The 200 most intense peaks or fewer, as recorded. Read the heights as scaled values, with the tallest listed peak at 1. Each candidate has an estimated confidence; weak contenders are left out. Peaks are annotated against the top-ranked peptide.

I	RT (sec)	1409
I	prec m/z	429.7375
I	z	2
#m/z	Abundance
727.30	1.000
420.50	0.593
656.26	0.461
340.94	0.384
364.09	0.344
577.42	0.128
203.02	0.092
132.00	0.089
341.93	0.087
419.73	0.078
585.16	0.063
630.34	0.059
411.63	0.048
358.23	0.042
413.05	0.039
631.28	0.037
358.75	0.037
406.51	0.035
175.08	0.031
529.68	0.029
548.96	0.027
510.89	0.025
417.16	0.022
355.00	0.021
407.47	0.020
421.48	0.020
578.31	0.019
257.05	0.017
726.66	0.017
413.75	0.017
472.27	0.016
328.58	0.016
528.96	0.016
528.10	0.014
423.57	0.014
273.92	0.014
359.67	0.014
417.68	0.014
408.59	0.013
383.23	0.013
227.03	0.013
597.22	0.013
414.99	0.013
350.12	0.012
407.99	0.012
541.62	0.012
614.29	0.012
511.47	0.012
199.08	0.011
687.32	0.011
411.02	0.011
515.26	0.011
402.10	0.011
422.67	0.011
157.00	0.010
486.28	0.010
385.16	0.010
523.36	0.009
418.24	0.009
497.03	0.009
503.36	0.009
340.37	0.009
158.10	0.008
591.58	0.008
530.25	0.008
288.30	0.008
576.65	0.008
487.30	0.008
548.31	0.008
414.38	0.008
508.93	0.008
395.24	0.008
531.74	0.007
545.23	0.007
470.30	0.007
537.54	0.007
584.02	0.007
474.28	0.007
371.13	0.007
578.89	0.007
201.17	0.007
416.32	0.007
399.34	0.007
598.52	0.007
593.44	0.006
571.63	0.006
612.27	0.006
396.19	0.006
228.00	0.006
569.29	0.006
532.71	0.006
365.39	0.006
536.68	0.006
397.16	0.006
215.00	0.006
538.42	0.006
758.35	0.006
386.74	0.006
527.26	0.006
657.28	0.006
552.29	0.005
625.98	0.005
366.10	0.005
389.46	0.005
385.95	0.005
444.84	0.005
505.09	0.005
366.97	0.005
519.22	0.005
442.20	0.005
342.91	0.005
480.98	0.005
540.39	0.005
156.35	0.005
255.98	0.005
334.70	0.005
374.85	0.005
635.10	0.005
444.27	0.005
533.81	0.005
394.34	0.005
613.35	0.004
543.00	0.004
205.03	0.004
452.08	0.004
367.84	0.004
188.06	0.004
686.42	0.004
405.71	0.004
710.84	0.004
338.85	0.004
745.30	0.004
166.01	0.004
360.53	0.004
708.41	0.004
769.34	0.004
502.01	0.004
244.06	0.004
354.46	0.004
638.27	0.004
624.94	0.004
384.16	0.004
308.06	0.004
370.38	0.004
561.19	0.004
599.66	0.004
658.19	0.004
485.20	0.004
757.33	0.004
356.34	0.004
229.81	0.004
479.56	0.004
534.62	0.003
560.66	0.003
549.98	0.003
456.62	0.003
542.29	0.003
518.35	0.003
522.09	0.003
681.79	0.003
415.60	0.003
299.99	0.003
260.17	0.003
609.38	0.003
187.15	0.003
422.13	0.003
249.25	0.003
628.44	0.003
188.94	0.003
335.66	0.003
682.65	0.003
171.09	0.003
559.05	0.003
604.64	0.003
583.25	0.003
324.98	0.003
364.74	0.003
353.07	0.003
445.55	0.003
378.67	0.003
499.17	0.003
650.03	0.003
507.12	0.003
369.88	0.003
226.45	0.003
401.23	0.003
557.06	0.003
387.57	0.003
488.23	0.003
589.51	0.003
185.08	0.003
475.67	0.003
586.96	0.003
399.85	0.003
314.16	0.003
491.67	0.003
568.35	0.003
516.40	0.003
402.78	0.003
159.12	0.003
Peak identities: y1 = 132.00 | y2 = 203.02 | b5 = 585.16 | b6 = 656.26 | b7 = 727.30 | b7^2 = 364.09 | prec-H2O^2 = 420.50 | b6 13C = 657.28
Putative peptide: RADELAAL
Confidence: confident, 98%
Modified residues: none
Chemical formula: C36H63N11O13
Monoisotopic mass: 857.4607 Da
Backbone bonds with an ion: 3 of 7
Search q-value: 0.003
Protein: Oxidoreductase (yusZ1, Q9HSR4)
Organism: Halobacterium salinarum
Order not fixed by the main ion series: R1-L5

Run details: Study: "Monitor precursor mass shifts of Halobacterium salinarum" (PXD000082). The study's record names Halobacterium salinarum and Homo sapiens. Sample details: strain: NRC-1; material: gas vesicle-depleted cell lysate; medium: complex Halobacterium medium with trace metals (CM+). Proteolysis: trypsin. Fragment spectra were generated by CID and measured on LTQ Orbitrap. Low-resolution MS/MS; allow 0.5 m/z on fragment masses.